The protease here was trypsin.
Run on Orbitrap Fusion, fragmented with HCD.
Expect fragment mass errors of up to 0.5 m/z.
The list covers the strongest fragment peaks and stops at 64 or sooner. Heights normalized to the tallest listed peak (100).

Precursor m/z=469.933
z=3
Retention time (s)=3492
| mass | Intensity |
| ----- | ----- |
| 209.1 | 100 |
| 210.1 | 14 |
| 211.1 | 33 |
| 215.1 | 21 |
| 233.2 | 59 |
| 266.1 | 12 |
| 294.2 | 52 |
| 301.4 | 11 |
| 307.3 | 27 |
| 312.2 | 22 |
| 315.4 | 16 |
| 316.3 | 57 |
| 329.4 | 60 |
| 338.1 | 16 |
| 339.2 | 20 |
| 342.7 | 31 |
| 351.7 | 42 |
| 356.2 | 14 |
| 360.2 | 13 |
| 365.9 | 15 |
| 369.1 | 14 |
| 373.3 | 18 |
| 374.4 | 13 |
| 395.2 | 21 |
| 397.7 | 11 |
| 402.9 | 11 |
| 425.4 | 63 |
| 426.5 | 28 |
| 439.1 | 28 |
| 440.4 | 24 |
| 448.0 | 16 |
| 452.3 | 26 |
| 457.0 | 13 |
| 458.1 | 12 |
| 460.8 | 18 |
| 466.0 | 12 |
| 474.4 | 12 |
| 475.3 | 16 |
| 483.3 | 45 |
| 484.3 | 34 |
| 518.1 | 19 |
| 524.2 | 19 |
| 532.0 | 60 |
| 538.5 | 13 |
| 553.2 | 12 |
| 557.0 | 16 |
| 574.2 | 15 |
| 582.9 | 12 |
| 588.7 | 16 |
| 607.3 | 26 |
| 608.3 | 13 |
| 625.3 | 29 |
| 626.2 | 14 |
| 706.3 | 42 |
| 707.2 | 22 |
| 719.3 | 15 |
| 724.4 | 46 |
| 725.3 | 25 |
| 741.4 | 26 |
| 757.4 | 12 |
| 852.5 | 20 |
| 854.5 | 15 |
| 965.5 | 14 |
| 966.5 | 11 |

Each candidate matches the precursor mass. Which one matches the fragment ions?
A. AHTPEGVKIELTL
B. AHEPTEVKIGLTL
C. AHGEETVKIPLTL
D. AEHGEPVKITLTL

Answer: C
Matched b and y fragment ions: 5 for A, 6 for B, 14 for C and 7 for D.

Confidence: 0.99
Peak annotations: b2 at 209.1, b10^2+ at 532.0, y2 at 233.2, b7 at 724.4, b9^2+ at 483.3, y6^2+ at 342.7, b6 at 625.3, b7 iso1 at 725.3, y2-H2O at 215.1, b4 at 395.2, b8 at 852.5, b5 at 524.2, b11^2+ at 588.7, b6 iso1 at 626.2, b9 at 965.5, b3 at 266.1